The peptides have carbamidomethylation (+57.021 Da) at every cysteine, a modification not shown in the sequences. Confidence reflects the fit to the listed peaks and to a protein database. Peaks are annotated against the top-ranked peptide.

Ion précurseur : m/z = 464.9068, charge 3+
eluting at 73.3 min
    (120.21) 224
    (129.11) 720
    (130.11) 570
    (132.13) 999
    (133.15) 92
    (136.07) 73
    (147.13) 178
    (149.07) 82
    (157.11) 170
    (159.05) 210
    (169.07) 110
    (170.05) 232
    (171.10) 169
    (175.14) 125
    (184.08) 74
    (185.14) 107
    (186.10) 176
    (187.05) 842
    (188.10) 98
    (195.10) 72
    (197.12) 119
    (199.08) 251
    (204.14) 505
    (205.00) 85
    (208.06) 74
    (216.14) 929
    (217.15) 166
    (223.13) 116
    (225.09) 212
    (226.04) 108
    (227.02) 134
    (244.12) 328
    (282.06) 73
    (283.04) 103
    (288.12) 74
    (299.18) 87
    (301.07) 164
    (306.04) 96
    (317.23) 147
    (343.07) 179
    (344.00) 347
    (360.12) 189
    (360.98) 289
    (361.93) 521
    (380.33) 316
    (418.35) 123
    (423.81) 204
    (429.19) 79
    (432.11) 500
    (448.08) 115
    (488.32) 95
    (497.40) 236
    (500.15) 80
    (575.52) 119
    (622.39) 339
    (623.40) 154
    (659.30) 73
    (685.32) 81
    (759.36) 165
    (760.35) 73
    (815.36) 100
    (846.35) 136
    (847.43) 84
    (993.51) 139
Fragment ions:
* 216.14 = a2
* 129.11 = y1-H2O
* 204.14 = y2
* 622.39 = y6
* 244.12 = b2
* 380.33 = y7++
* 497.40 = y9++
* 120.21 = immonium F
* 159.05 = immonium W
* 423.81 = y8++
* 147.13 = y1
* 186.10 = y2-H2O
* 759.36 = y7
* 301.07 = b3
* 623.40 = y6 isotope
* 317.23 = y3
* 993.51 = y9
* 846.35 = y8
* 418.35 = y4
* 575.52 = y11++
* 488.32 = b9++ or y9-H2O++
* 299.18 = y3-H2O
* 847.43 = y8 isotope
* 659.30 = y12-H2O++
* 760.35 = y7 isotope
First choice: GWGVFSHGFTLGK (confidence 99%)
PTMs: none; Elemental formula: C67H93N17O16; Calculated monoisotopic mass: 1391.6986 Da; Precursor mass error: -0.0 ppm; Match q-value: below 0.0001; Taxon: Mycolicibacterium smegmatis; Neutral mass: 1391.699 Da

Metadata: In terms of species, the sample is from Mycolicibacterium smegmatis. Sample details: material: whole cells; medium: Middlebrook 7H9; time: mid-exponential phase (OD600 0.8); genotype: nagA deletion mutant. The protease here was trypsin. Source instrument: Orbitrap Fusion. Fragments were measured at unit resolution, so match them within 0.5 m/z.